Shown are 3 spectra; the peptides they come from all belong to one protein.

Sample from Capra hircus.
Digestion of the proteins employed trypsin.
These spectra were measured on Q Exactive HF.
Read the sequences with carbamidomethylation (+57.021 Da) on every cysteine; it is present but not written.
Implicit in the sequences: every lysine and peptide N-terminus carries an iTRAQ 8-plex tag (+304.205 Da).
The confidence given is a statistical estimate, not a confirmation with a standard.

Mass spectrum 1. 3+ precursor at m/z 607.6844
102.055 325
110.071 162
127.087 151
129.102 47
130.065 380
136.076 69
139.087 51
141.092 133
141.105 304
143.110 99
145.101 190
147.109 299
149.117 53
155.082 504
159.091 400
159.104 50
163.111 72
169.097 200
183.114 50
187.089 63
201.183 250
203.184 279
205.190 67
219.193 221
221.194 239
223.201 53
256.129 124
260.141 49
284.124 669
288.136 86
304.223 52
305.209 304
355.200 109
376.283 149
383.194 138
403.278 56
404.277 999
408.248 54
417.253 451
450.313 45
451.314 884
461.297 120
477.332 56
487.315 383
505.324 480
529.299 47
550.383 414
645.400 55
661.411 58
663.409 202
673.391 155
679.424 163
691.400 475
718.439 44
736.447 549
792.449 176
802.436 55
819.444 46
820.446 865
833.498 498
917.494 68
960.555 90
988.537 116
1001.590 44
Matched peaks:
404.277  b1
451.314  y1
820.446  b4
284.124  int(PGE)
736.447  y4
155.082  int(PG)
833.498  y5
505.324  b2
691.400  b3
417.253  y5++
550.383  y2
159.091  W immonium
487.315  b2-H2O
102.055  E immonium
305.209  tag ion
663.409  a3
169.097  int(PA)
792.449  a4
679.424  y3
673.391  b3-H2O
127.087  int(PG-CO)
376.283  a1
988.537  b6
917.494  b5
661.411  y3-H2O
477.332  a2
802.436  b4-H2O
408.248  y5-H2O++
718.439  y4-H2O
1001.590  y7
Peptide call: VTWEPAPGEVK - 0.99

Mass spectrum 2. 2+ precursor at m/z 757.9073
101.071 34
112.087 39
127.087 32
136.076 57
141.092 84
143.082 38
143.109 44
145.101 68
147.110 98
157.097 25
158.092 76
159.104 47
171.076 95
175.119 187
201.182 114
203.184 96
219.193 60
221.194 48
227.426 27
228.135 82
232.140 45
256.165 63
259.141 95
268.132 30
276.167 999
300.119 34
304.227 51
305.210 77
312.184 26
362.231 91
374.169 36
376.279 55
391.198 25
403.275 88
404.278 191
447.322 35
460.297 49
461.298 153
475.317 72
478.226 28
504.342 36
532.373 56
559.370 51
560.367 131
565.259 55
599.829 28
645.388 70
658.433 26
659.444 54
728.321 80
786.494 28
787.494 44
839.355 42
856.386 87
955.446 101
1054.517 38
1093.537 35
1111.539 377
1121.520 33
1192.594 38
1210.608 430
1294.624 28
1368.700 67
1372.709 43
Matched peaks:
276.167  y2
1111.539  y10
404.278  b1
175.119  y1
461.298  b2
560.367  b3
955.446  y8
259.141  y2-NH3
856.386  y7
228.135  int(VQ)
728.321  y6
158.092  y1-NH3
256.165  int(GVV)
136.076  Y immonium
532.373  a3
565.259  y5
659.444  b4
787.494  b5
839.355  y7-NH3
112.087  R-NH3 immonium
1054.517  y9
374.169  y3-NH3
1093.537  y10-H2O
101.071  Q immonium
478.226  y4
391.198  y3
157.097  int(GV)
Peptide call: VGVVQYSSDTR - 0.99

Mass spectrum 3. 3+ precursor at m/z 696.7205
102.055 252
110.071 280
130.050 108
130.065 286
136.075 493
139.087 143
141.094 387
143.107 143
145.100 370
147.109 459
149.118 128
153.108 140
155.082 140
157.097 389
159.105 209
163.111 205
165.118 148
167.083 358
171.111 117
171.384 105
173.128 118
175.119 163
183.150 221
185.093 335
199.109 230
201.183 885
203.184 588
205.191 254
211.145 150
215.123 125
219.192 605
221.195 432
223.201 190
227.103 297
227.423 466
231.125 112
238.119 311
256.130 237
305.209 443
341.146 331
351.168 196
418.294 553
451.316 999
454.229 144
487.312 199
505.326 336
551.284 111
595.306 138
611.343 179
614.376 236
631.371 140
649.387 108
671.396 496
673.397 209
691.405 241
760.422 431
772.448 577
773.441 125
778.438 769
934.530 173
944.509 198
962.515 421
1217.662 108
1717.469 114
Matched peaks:
451.316  y1
778.438  b4
772.448  y4
418.294  b1
671.396  y3
136.075  Y immonium
305.209  tag ion
760.422  b4-H2O
962.515  b6
505.326  b2
238.119  int(PSA-H2O)
691.405  b3
256.130  int(PSA)
614.376  y2
673.397  b3-H2O
487.312  b2-H2O
944.509  b6-H2O
934.530  a6
Peptide call: LSWSPSPSAVTGYK - 0.99

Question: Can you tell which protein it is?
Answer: Collagen type XII alpha 1 chain (COL12A1, A0A452F8J7).